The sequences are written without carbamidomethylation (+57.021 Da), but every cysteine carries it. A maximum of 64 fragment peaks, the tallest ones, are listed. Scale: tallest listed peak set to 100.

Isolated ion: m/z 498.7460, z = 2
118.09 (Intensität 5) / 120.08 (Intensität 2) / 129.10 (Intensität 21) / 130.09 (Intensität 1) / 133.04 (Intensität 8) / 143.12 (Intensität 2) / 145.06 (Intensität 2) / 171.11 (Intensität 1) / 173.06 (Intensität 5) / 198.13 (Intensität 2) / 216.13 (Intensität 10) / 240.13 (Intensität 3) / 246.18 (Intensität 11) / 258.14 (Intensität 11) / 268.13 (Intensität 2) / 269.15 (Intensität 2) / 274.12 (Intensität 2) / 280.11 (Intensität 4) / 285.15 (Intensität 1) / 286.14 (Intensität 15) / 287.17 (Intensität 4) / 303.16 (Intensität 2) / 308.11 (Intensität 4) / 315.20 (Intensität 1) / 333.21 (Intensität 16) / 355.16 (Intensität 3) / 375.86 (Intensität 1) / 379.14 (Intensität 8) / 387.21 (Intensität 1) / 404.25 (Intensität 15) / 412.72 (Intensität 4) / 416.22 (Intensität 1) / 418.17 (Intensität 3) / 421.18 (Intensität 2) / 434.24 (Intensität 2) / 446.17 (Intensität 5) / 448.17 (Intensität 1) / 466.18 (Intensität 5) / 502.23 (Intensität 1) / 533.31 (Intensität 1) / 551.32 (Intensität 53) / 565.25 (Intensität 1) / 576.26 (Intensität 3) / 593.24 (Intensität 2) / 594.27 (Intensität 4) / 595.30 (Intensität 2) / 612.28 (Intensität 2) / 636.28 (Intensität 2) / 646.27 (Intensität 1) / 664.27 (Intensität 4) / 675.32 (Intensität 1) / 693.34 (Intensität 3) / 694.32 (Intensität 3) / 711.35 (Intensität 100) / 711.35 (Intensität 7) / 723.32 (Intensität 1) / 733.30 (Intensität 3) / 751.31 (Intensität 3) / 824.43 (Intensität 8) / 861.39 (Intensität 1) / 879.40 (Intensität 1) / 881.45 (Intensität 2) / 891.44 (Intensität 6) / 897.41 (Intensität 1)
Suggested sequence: DGLCFASKV [near certain]
Mods: only the fixed ones
Monoisotopic mass: 995.4746 Da
Mass error: +2.8 ppm
Cleavages seen: 8 of 8
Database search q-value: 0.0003
Peak identities: [(118.09, "y1"), (120.08, "Imm-F"), (133.04, "Imm-C(cam)"), (143.12, "internal GL-CO"), (145.06, "a2"), (171.11, "internal GL"), (173.06, "b2"), (216.13, "internal SK"), (246.18, "y2"), (258.14, "a3"), (268.13, "b3-H2O"), (274.12, "internal LC"), (286.14, "b3"), (315.20, "y3-H2O"), (333.21, "y3"), (379.14, "internal CFA"), (404.25, "y4"), (412.72, "y7^2"), (418.17, "a4"), (434.24, "internal FASK"), (446.17, "b4"), (466.18, "internal CFAS"), (533.31, "y5-H2O"), (551.32, "y5"), (565.25, "a5"), (593.24, "b5"), (636.28, "a6"), (646.27, "b6-H2O"), (664.27, "b6"), (693.34, "y6-H2O"), (694.32, "y6-NH3"), (711.35, "y6"), (723.32, "a7"), (733.30, "b7-H2O"), (751.31, "b7"), (824.43, "y7"), (861.39, "b8-H2O"), (879.40, "b8"), (881.45, "y8")]

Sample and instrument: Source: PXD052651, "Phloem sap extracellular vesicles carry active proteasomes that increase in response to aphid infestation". Species: Cucumis melo var. momordica. Conditions of this sample: material: phloem sap extracellular vesicles. Protein cleavage by trypsin. The peptides were measured on TripleTOF 5600.